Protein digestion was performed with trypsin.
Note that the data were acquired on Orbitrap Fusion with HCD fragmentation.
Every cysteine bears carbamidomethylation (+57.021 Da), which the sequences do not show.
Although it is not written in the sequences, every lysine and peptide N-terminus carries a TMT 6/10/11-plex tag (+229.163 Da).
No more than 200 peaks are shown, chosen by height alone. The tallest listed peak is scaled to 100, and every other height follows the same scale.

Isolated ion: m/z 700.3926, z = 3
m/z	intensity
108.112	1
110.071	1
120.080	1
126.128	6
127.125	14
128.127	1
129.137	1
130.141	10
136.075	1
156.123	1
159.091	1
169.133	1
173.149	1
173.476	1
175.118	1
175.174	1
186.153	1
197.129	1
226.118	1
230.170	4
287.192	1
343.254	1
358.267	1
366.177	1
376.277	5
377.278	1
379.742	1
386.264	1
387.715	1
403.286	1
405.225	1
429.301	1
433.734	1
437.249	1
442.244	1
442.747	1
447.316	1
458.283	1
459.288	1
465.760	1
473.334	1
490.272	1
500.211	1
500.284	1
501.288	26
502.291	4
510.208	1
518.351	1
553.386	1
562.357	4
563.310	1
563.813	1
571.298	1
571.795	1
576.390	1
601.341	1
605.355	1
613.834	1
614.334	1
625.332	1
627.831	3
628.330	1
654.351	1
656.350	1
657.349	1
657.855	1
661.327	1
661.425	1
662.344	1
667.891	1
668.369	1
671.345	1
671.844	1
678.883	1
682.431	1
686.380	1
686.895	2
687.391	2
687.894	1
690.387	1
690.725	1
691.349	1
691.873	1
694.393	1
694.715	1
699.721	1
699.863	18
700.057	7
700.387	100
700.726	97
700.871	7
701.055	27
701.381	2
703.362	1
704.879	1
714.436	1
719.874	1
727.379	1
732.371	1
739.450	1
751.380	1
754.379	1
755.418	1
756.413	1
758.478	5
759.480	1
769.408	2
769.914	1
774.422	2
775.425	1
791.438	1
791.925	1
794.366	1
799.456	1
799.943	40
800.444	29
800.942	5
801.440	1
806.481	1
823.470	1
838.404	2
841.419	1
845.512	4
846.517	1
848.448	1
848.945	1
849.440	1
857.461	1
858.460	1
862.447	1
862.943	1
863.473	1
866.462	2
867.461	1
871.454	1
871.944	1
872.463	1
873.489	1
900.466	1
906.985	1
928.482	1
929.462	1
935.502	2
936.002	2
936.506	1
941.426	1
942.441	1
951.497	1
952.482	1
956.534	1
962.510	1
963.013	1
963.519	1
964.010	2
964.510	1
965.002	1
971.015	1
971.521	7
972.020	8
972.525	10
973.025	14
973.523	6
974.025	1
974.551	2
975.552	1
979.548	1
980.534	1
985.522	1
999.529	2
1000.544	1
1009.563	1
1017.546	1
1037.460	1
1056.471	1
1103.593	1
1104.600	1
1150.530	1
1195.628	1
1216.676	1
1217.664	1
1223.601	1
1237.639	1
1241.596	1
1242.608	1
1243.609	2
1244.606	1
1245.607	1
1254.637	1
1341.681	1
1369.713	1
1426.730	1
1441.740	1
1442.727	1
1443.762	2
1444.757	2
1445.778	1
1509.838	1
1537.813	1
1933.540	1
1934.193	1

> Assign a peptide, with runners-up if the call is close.
- GVDPERLEESPVWK: 99%

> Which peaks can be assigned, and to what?
376.277 = y1 | 562.357 = y2 | 661.425 = y3 | 758.478 = y4 | 379.742 = y4²⁺ | 845.512 = y5 | 974.551 = y6 | 1103.593 = y7 | 1216.676 = y8 | 686.895 = y9²⁺ | 799.943 = y11²⁺ | 857.461 = y12²⁺ | 906.985 = y13²⁺ | 287.192 = b1 | 386.264 = b2 | 501.288 = b3 | 727.379 = b5 | 442.244 = b6²⁺ | 563.310 = b8²⁺ | 627.831 = b9²⁺ | 1341.681 = b10 | 671.345 = b10²⁺ | 719.874 = b11²⁺ | 1537.813 = b12 | 769.408 = b12²⁺ | 862.447 = b13²⁺ | 956.534 = y6-H2O | 848.448 = y12-H2O²⁺ | 866.462 = b6-NH3 | 433.734 = b6-NH3²⁺ | 979.548 = b7-NH3 | 490.272 = b7-NH3²⁺ | 1237.639 = b9-NH3 | 662.344 = b10-H2O²⁺ | 358.267 = a2 | 694.393 = precursor-H2O³⁺ | 694.715 = precursor-NH3³⁺ | 700.387 = precursor³⁺ | 169.133 = internal PV-CO | 197.129 = internal PV | 625.332 = internal PERLE | 754.379 = internal PERLEE | 159.091 = imm(W) | 230.170 = intact tag | 126.128 = tag reporter | 127.125 = tag reporter | 128.127 = tag reporter | 129.137 = tag reporter | 130.141 = tag reporter | 377.278 = y1 M+1 | 442.747 = b6²⁺ M+1 | 502.291 = b3 M+1 | 563.813 = b8²⁺ M+1 | 628.330 = b9²⁺ M+1 | 671.844 = b10²⁺ M+1 | 687.391 = y9²⁺ M+1 | 687.894 = y9²⁺ M+2 | 700.726 = precursor³⁺ M+1 | 701.055 = precursor³⁺ M+2 | 759.480 = y4 M+1 | 769.914 = b12²⁺ M+1 | 800.444 = y11²⁺ M+1 | 800.942 = y11²⁺ M+2 | 801.440 = y11²⁺ M+3 | 846.517 = y5 M+1 | 848.945 = y12-H2O²⁺ M+1 | 849.440 = y12-H2O²⁺ M+2 | 862.943 = b13²⁺ M+1 | 867.461 = b6-NH3 M+1 | 975.552 = y6 M+1 | 1104.600 = y7 M+1

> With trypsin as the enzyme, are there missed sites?
After R6; 1 in total.

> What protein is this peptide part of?
Chitinase (CHLRE_10g458350v5, A0A2K3DBP7), residues 7974 to 7987.

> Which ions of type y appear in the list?
y1, y2, y3, y4, y5, y6, y7, y8, y9, y11, y12 and y13.

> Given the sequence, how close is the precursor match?
Error in ppm: +4.5 (calculated m/z 700.3894).